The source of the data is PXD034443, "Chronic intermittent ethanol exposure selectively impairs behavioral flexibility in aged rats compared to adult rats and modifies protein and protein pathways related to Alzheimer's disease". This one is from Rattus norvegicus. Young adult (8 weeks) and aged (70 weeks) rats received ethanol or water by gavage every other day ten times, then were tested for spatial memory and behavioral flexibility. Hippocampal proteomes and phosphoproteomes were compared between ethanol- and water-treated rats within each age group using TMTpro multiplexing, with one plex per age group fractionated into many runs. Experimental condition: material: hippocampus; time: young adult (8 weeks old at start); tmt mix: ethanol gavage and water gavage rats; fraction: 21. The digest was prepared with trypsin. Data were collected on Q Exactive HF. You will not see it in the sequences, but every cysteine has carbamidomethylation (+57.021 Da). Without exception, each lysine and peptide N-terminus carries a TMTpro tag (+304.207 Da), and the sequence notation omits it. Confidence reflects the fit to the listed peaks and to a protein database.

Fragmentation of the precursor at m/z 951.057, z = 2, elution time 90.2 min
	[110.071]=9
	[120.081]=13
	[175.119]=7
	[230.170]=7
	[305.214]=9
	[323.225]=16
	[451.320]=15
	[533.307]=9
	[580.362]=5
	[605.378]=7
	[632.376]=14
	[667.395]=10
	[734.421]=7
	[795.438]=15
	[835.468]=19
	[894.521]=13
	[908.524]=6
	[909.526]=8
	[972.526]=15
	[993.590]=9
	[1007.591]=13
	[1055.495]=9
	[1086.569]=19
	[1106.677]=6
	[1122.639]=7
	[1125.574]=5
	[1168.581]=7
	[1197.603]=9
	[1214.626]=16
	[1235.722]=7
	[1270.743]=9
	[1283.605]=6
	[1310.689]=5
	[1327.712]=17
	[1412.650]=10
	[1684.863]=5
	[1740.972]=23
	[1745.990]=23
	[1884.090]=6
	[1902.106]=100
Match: PMVYLVNLSEK (near certain)
Modifications: only the fixed ones
Molecular formula: C75[13C]14H147N15[15N]4O23S
Theoretical neutral mass: 1900.0989 Da
Explained intensity: 24%
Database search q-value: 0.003
Protein: Obg-like ATPase 1 (Ola1, A0JPJ7)
Position in protein: 224-234
Ions assigned: 451.32 (y1); 580.36 (y2); 667.40 (y3); 894.52 (y5); 993.59 (y6); 1106.68 (y7); 533.31 (b2); 632.38 (b3); 795.44 (b4); 908.52 (b5); 1007.59 (b6); 305.21 (whole tag)